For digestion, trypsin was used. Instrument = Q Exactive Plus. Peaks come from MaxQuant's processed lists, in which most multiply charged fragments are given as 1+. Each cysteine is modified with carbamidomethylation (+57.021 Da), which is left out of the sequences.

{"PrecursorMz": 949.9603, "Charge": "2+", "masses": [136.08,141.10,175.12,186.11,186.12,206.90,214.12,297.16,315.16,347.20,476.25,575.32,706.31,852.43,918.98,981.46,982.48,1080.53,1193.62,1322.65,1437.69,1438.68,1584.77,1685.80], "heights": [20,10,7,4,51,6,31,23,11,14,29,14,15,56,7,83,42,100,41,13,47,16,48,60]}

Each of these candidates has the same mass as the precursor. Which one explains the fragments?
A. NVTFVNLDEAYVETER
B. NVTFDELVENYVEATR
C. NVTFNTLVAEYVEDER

Best fit: B
The counts of b and y ions that match are 6 for A, 15 for B and 6 for C.

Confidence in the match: near certain
Peak annotations: 175.12 y1+ | 347.20 y3+ | 476.25 y4+ | 575.32 y5+ | 852.43 y7+ | 981.46 y8+ | 1080.53 y9+ | 1193.62 y10+ | 1322.65 y11+ | 1437.69 y12+ | 1584.77 y13+ | 1685.80 y14+ | 214.12 b2+ | 315.16 b3+ | 706.31 b6+ | 297.16 b3-H2O+ | 186.12 a2+ | 136.08 imm Y